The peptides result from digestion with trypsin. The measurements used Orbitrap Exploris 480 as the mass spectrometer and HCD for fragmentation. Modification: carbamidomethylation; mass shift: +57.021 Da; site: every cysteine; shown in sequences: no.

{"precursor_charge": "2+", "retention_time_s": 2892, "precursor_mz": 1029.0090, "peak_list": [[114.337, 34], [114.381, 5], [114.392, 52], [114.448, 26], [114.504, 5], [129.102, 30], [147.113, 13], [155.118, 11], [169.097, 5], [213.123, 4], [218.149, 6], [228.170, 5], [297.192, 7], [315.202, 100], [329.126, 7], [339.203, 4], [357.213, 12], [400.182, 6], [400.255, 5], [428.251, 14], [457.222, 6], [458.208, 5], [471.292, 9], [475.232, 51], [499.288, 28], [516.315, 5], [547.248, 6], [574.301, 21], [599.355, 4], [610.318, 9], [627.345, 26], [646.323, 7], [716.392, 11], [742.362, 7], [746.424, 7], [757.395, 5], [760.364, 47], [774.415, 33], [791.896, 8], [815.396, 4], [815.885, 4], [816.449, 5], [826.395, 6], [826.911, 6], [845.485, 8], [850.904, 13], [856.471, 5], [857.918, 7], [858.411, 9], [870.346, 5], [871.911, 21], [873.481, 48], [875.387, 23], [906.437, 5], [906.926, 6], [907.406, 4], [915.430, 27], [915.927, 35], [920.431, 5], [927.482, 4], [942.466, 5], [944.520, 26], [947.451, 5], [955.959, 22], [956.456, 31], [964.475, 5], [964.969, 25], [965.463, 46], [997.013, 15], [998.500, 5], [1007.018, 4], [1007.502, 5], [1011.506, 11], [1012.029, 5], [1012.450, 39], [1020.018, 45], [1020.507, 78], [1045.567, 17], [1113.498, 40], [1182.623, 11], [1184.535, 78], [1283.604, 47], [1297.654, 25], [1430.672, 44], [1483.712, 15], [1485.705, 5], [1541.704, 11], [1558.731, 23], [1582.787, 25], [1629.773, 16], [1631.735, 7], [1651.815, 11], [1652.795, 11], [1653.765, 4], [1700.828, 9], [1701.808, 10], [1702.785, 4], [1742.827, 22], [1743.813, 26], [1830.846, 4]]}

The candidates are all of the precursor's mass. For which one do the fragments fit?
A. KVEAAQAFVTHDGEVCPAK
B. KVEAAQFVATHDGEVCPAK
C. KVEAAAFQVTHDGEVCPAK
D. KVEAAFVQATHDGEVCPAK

B

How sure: 99%
Interpreted peaks:
| m/z | ion |
|---|---|
| 147.113 | y1 |
| 218.149 | y2 |
| 315.202 | y3 |
| 475.232 | y4 |
| 574.301 | y5 |
| 760.364 | y7 |
| 875.387 | y8 |
| 1012.450 | y9 |
| 1113.498 | y10 |
| 1184.535 | y11 |
| 1283.604 | y12 |
| 1430.672 | y13 |
| 1558.731 | y14 |
| 1629.773 | y15 |
| 850.904 | y16^2 |
| 915.430 | y17^2 |
| 964.969 | y18^2 |
| 228.170 | b2 |
| 357.213 | b3 |
| 428.251 | b4 |
| 499.288 | b5 |
| 627.345 | b6 |
| 774.415 | b7 |
| 873.481 | b8 |
| 944.520 | b9 |
| 1045.567 | b10 |
| 1182.623 | b11 |
| 1297.654 | b12 |
| 1483.712 | b14 |
| 742.362 | b14^2 |
| 1582.787 | b15 |
| 791.896 | b15^2 |
| 1742.827 | b16 |
| 871.911 | b16^2 |
| 920.431 | b17^2 |
| 955.959 | b18^2 |
| 129.102 | y1-H2O |
| 297.192 | y3-H2O |
| 457.222 | y4-H2O |
| 458.208 | y4-NH3 |
| 1541.704 | y14-NH3 |
| 956.456 | y18-NH3^2 |
| 339.203 | b3-H2O |
| 610.318 | b6-NH3 |
| 757.395 | b7-NH3 |
| 947.451 | b18-NH3^2 |
| 400.255 | a4 |
| 471.292 | a5 |
| 599.355 | a6 |
| 746.424 | a7 |
| 845.485 | a8 |
| 169.097 | int PA |
| 329.126 | int CPA |
| 400.182 | int EAAQ |
| 915.927 | y17^2 M+1 |
| 965.463 | y18^2 M+1 |